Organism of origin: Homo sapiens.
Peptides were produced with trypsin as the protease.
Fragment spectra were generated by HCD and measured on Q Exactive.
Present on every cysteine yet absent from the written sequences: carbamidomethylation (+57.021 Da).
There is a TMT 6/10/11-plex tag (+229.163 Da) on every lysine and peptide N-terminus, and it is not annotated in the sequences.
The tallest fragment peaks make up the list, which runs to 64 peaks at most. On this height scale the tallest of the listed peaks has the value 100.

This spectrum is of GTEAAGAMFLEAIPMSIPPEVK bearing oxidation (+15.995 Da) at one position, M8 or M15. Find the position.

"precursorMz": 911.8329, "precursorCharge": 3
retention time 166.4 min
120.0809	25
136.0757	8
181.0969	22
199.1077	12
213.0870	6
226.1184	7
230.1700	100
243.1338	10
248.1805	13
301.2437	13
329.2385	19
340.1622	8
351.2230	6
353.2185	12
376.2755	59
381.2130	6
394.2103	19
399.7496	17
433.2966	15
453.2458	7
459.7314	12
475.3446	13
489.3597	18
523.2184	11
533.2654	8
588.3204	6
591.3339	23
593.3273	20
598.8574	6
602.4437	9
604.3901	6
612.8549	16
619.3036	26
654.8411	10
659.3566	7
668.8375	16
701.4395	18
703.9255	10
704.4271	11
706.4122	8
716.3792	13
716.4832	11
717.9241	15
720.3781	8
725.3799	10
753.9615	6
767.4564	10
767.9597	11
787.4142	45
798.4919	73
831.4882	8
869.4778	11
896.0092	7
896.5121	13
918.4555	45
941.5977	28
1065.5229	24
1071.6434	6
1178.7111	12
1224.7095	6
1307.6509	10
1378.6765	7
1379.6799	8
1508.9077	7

The fragment evidence, b(8) at 918.4555, b(9) at 1065.5229 and b(11) at 1307.6509, agrees with M15 but not with M8. GTEAAGAMFLEAIPM[+15.9949]SIPPEVK, modified at M15.

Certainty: highly likely
Not ruled out: GTEAAGAMFLEAIP[+15.9949]MSIPPEVK [less likely]
What each peak is, taking the likeliest candidate: 120.0809 (immonium F); 230.1700 (tag ion); 351.2230 (y(4)(2+)); 376.2755 (y(1)); 399.7496 (y(5)(2+)); 475.3446 (y(2)); 588.3204 (b(4)); 604.3901 (y(3)); 659.3566 (b(5)); 701.4395 (y(4)); 716.3792 (b(6)); 787.4142 (b(7)); 798.4919 (y(5)); 918.4555 (b(8)); 1065.5229 (b(9)); 1307.6509 (b(11)); 1378.6765 (b(12)); 1379.6799 (b(12) isotope)